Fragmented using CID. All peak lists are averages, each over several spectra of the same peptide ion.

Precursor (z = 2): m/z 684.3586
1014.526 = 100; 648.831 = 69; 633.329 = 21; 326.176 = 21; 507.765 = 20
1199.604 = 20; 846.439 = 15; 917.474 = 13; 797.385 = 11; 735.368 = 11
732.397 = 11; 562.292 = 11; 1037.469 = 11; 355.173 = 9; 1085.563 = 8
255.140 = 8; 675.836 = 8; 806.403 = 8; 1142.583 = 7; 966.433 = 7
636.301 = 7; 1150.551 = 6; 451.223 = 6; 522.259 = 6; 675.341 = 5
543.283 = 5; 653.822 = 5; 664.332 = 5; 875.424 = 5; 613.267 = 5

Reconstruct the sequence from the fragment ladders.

Precursor neutral mass is 1366.703 Da (m/z 684.3586, charge state 2+).

y ladder from the C-terminus, baseline water + proton = 19.018:
y(n) 562.292: +543.274 = an unassigned stretch
y(n) 633.329: +71.037 = A
y(n) 732.397: +99.068 = V
y(n) 846.439: +114.042 = N
y(n) 917.474: +71.035 = A
y(n) 1014.526: +97.052 = P
y(n) 1085.563: +71.037 = A
y(n) 1142.583: +57.020 = G
y(n) 1199.604: +57.021 = G
The gap from the last y ion to the whole peptide (MH+) is 168.11, which corresponds to perhaps A + P (order unknown)

b ladder, starting at 1.007 for a proton, read from the N-terminus:
b(n) 451.223: +450.216 = an unassigned stretch
b(n) 522.259: +71.036 = A
b(n) 636.301: +114.042 = N
b(n) 735.368: +99.067 = V
b(n) 806.403: +71.035 = A
b(n) 966.433: +160.030 = perhaps C + G (order unknown)
b(n) 1037.469: +71.036 = A
b(n) 1150.551: +113.082 = L/I
From the final b ion to the whole peptide (MH+ minus water): 199.15 = perhaps A + K (order unknown)

These singly charged ions give only part of the sequence: (168.11 Da)GGAPANVA(160.030 Da)AL(199.15 Da). L stands for leucine or isoleucine, which have the same mass.

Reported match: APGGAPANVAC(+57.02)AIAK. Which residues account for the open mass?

AP accounts for the 168.11 gap (calc. 168.090).
C(+57.02) accounts for the 160.030 gap (calc. 160.031).
AK accounts for the 199.15 gap (calc. 199.132).
Calculated mass 1366.703 Da; observed 1366.703 Da.

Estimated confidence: 99%
Fragment matches: 451.223 = b6 | 507.765 = y10^2+ | 522.259 = b7 | 543.283 = y11^2+ | 562.292 = y5 | 613.267 = internal PANVAC(+57.02) | 633.329 = y6 | 636.301 = b8 | 648.831 = y14^2+ | 675.341 = p-18^2+ | 675.836 = p-17^2+ | 732.397 = y7 | 735.368 = b9 | 806.403 = b10 | 846.439 = y8 | 917.474 = y9 | 966.433 = b11 | 1014.526 = y10 | 1037.469 = b12 | 1085.563 = y11 | 1142.583 = y12 | 1150.551 = b13 | 1199.604 = y13